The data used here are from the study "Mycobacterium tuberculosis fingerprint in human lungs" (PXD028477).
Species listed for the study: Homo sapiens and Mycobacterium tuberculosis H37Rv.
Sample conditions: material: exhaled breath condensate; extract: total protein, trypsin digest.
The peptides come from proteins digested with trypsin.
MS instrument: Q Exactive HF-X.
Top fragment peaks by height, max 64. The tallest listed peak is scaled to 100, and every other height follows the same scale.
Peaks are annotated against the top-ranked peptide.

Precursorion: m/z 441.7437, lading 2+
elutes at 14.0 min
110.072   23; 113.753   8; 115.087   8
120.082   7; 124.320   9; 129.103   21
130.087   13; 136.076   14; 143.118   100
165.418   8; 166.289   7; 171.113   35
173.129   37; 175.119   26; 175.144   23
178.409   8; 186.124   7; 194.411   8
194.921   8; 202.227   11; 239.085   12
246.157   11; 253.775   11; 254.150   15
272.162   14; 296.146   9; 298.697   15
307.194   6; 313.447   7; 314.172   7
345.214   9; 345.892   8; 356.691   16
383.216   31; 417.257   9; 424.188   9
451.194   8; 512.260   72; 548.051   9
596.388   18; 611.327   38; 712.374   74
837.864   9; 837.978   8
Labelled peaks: 175.119 -> y1, 246.157 -> y2, 383.216 -> y3, 512.260 -> y4, 611.327 -> y5, 712.374 -> y6, 356.691 -> y6++, 171.113 -> b2, 272.162 -> b3, 254.150 -> b3-H2O, 143.118 -> a2, 110.072 -> imm. H
Best candidate: GITVEHAR
Assignment confidence: secure, 99%
Precursor mass error: +1.1 ppm; Share of listed intensity explained: 57%; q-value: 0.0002; Protein: Phosphate acetyltransferase (pta, P9WHP1); Residues: 455-462; Protein's organism: Mycobacterium tuberculosis; Order not fixed by the main ion series: G1-I2